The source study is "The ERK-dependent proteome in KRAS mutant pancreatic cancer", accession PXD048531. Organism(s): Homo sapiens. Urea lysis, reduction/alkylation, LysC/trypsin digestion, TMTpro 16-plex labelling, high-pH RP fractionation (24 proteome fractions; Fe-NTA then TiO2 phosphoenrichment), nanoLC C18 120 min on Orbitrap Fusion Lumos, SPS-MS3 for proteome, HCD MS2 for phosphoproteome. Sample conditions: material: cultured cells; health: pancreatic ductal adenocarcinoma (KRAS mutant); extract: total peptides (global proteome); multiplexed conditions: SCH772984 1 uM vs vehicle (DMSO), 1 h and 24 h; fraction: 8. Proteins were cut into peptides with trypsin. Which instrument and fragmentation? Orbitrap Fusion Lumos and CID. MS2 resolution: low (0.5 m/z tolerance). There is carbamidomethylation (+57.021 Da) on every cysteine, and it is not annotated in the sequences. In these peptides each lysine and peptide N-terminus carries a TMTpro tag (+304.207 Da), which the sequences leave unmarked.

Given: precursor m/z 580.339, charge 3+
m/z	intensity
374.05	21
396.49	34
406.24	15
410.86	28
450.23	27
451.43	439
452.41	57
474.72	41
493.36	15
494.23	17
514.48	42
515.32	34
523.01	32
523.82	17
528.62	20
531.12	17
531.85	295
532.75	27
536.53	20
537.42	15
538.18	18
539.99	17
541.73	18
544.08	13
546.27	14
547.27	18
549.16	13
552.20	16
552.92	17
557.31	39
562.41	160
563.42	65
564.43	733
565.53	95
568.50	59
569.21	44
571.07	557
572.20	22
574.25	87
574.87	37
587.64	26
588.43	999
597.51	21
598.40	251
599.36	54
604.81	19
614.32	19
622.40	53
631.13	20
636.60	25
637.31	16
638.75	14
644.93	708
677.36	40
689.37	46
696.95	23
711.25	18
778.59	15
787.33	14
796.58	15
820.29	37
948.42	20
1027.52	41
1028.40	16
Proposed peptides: {"TGPEMQNILK": "99%"}
Mods: only the fixed ones
Share of listed intensity explained: 63%
Backbone bonds with an ion: 6 of 9
Species: Homo sapiens
Fragment matches: b5++ = 410.86; y1 = 451.43; y1 iso1 = 452.41; b6++ = 474.72; b7++ = 531.85; y2 = 564.43; y2 iso1 = 565.53; parent-H2O+++ = 574.25; b8++ = 588.43; b9++ = 644.93; y3 = 677.36; b4 = 689.37; b5 = 820.29